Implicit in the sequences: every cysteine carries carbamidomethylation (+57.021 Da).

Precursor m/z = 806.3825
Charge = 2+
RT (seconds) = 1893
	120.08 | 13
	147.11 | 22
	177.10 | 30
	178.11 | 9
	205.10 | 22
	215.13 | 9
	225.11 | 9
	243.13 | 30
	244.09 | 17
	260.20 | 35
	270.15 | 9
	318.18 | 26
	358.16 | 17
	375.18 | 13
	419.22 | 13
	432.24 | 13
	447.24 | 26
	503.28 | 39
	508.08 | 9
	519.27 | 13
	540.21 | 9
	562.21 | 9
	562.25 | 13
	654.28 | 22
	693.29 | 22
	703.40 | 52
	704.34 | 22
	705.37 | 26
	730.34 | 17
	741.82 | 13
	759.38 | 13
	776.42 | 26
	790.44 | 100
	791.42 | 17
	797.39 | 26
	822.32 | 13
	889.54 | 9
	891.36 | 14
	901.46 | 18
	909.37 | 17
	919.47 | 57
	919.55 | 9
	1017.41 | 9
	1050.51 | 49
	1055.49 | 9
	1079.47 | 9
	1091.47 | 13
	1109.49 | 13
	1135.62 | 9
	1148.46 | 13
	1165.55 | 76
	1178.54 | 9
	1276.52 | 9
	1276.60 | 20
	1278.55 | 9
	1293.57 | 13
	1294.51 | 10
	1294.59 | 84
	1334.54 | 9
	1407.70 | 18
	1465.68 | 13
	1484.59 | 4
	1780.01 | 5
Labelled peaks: imm F 120.08, y(1) 147.11, b(2) 205.10, internal NE 244.09, y(2) 260.20, b(3) 318.18, internal LED 358.16, y(4) 503.28, b(5) 562.25, b(6) 693.29, y(6) 703.40, y(12)(2+) 704.34, y(7) 790.44, p-18(2+) 797.39, b(7) 822.32, b(8)-18 891.36, y(8)-18 901.46, b(8) 909.37, y(8) 919.47, y(9) 1050.51, b(10)-18 1091.47, b(10) 1109.49, y(10) 1165.55, y(11) 1294.59, b(12)-18 1334.54
Plausible peptides:
1. GFLEDMESSINEIK (confidence 99%)
PTMs: none | Elemental formula: C69H110N16O26S | Theoretical neutral mass: 1610.7498 Da | Precursor mass error: +0.4 ppm | Share of listed intensity explained: 61% | Backbone bonds with an ion: 10 of 13 | Neutral mass: 1610.750 Da

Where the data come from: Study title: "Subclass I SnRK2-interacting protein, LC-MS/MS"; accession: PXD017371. The sample analysed here came from Arabidopsis thaliana. Sample details: material: seedlings, GFP immunoprecipitate; extract: anti-GFP co-immunoprecipitation. The peptides result from digestion with trypsin. Tandem mass spectra were obtained on TripleTOF 5600.